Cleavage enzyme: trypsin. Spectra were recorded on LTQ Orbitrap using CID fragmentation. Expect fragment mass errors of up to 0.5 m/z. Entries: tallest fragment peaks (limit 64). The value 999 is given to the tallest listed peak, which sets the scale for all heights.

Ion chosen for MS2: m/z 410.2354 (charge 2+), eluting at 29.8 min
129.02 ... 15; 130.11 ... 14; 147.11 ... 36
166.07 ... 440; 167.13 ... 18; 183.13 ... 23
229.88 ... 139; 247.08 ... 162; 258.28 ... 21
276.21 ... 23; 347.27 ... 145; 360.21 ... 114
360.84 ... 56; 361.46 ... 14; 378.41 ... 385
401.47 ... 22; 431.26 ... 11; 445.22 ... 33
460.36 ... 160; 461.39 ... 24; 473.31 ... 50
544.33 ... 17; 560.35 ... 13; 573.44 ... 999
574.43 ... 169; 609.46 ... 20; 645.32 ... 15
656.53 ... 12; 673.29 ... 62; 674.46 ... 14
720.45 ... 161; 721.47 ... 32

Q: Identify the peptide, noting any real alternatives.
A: {"VM(ox)LIAEK": "high"}

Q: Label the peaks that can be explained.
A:
y1: 147.11
b2: 247.08
y2-H2O: 258.28
y2: 276.21
y3: 347.27
b3: 360.21
y6++: 360.84
p-H2O++: 401.47
a4: 445.22
y4: 460.36
y4 M+1: 461.39
b4: 473.31
b5: 544.33
y5: 573.44
y5 M+1: 574.43
b6: 673.29
b6 M+1: 674.46
y6: 720.45
y6 M+1: 721.47

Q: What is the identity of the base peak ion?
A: m/z 573.44 is y5: the last 5 residues (LIAEK), charge 1+.

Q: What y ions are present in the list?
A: y1, y2, y3, y4, y5 and y6.

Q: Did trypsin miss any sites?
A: No.

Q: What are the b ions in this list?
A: b2, b3, b4, b5 and b6.